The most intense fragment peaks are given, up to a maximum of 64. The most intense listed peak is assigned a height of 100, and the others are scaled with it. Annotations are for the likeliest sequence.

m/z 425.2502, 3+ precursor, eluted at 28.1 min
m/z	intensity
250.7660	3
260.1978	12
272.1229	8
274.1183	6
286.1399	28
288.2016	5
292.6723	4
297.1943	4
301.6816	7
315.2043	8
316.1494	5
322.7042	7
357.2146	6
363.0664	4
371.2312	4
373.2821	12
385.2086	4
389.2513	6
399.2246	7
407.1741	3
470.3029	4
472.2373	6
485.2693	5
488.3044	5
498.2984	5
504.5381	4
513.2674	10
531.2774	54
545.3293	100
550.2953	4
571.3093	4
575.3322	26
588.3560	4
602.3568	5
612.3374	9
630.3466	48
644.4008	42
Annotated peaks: y2 +LK (260.1978); y3 +L (373.2821); y4 +D (488.3044); y5 +G (545.3293); y6 +V (644.4008); y6++ (322.7042); b3 +SKV (315.2043); b5 +TD (531.2774); b6 +V (630.3466); y4-H2O (470.3029); b3-H2O (297.1943); b4-NH3 (399.2246); b5-H2O (513.2674); b6-H2O (612.3374); b8-NH3++ (385.2086); a6 (602.3568); internal VGD (272.1229); internal GDL (286.1399); internal VTD (316.1494)
Peptide call: SKVTDVVGDLLK
Reliability: almost certain, 99%
Elemental formula: C56H100N14O19; Precursor error: -0.1 ppm; Organism: Myxococcus xanthus; Observed mass: 1272.729 Da; Residues whose order the peaks leave open: S1-V3, T4-D5, L11-K12

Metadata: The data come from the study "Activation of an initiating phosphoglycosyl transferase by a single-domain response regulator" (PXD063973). The biological source of the sample is Myxococcus xanthus DK 1622. Recorded for this sample: strain: DK1622 background; material: cells. Protein digestion was performed with trypsin. Instrument: Orbitrap Exploris 480 (fragmentation by HCD).